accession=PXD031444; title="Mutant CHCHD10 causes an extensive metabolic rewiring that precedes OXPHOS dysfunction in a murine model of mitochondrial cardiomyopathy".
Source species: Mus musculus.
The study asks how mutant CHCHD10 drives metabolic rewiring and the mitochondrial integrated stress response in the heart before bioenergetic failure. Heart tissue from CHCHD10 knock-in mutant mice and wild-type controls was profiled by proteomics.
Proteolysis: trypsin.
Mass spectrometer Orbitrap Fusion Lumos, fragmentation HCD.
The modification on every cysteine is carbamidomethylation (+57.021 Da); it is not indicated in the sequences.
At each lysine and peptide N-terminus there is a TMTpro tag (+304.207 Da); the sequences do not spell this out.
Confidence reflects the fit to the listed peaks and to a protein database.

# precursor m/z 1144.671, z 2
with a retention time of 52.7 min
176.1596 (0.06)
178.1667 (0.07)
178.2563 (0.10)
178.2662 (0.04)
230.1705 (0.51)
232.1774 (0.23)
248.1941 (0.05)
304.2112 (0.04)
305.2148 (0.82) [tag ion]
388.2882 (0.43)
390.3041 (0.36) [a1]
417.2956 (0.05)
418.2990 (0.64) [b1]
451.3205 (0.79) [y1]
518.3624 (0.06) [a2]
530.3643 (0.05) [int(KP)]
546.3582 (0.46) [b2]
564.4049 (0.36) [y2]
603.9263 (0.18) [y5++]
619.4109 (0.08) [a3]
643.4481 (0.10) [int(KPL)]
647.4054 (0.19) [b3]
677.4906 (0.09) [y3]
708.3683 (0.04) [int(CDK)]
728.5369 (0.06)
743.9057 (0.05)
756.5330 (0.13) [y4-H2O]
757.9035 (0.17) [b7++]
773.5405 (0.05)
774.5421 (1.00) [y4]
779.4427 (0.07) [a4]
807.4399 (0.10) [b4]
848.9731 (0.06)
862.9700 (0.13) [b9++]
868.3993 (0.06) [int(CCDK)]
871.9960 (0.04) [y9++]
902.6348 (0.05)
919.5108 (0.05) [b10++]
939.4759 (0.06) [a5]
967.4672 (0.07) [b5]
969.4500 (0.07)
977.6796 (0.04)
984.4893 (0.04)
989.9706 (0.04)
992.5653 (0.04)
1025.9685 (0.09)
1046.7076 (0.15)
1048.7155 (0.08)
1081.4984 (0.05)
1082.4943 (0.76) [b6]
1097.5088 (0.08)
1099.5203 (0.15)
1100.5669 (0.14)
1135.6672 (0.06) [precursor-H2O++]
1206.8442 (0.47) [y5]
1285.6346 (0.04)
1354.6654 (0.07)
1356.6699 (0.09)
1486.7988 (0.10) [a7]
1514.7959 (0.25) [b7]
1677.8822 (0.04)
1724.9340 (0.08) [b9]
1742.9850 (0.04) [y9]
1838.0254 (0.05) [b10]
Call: LQTCCDKPLLK (prob. 99%)
PTMs: only the fixed ones | Monoisotopic mass: 2287.3214 Da | Share of listed intensity explained: 72% | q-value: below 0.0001 | Protein match: Albumin (Alb, P07724) | Species: Mus musculus | Neutral mass: 2287.327 Da